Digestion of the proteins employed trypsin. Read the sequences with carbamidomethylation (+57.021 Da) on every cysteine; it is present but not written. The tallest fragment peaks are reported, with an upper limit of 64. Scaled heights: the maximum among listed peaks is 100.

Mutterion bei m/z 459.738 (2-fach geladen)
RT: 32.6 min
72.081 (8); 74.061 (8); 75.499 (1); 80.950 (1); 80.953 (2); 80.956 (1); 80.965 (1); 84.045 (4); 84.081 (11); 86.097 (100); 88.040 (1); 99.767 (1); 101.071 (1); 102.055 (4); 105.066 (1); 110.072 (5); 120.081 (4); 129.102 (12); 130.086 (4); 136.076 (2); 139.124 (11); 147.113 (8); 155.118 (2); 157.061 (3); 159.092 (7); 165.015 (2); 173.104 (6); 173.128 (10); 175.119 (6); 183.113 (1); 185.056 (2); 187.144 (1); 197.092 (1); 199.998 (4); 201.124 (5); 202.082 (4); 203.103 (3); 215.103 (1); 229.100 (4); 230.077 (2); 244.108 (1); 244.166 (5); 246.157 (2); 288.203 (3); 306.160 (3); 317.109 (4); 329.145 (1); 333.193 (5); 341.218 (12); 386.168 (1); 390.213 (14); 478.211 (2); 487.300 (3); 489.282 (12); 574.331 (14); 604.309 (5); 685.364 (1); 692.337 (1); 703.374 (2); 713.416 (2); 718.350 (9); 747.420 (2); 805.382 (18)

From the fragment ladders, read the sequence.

The 2+ precursor at m/z 459.738 corresponds to a neutral mass of 917.461 Da.

y ions, from the C-terminus, starting at water plus a proton (19.018):
y1 147.113: +128.095 = K
y2 333.193: +186.080 = W
y3 390.213: +57.020 = G
y4 489.282: +99.069 = V
y5 604.309: +115.027 = D
y6 718.350: +114.041 = N
y7 805.382: +87.032 = S
From the last y ion up to MH+: 113.09 = L/I

The matched sequence, LSNDVGWK, has a theoretical mass of 917.461 Da. Caveat: nothing in these steps tells L from I.

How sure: 0.99
Assigned peaks: {"imm. V": 72.081, "imm. K-NH3": 84.081, "imm. L/I": 86.097, "imm. D": 88.040, "y1-H2O": 129.102, "y1-NH3": 130.086, "y1": 147.113, "imm. W": 159.092, "a2": 173.128, "b2-H2O": 183.113, "b2": 201.124, "internal-SN": 202.082, "internal-DV": 215.103, "internal-ND": 230.077, "internal-GW": 244.108, "internal-SND": 317.109, "internal-NDV": 329.145, "y2": 333.193, "internal-NDVG": 386.168, "y3": 390.213, "y4": 489.282, "y5": 604.309, "y6": 718.350, "y7": 805.382}